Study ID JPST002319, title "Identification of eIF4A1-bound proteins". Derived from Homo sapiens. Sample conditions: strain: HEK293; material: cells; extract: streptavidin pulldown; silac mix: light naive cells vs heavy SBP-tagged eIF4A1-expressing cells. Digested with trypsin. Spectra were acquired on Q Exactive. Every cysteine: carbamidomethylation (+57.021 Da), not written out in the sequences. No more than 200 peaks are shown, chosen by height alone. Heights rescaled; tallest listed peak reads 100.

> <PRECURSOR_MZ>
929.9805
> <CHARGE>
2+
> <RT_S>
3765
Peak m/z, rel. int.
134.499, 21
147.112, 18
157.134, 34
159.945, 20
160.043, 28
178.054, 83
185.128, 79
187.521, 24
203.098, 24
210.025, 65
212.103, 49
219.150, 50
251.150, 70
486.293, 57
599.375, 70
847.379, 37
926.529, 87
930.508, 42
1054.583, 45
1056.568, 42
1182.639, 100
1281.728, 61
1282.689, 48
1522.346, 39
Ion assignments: 185.128 y1, 486.293 y4, 599.375 y5, 926.529 y8, 1054.583 y9, 1182.639 y10, 1281.728 y11, 219.150 a2
Leading candidate: VFSDEVQQQAQLSTIR(+10)
Reliability: 0.90
Lower-ranked matches: none close
Formula: C73[13C]6H129N19[15N]4O28; Theoretical neutral mass: 1857.9460 Da; Mass error: +0.2 ppm; Matched intensity: 46%; Species: Homo sapiens; Measured neutral mass: 1857.946 Da; Order not shown by the fragments: V1-E5, Q9-Q11, S13-I15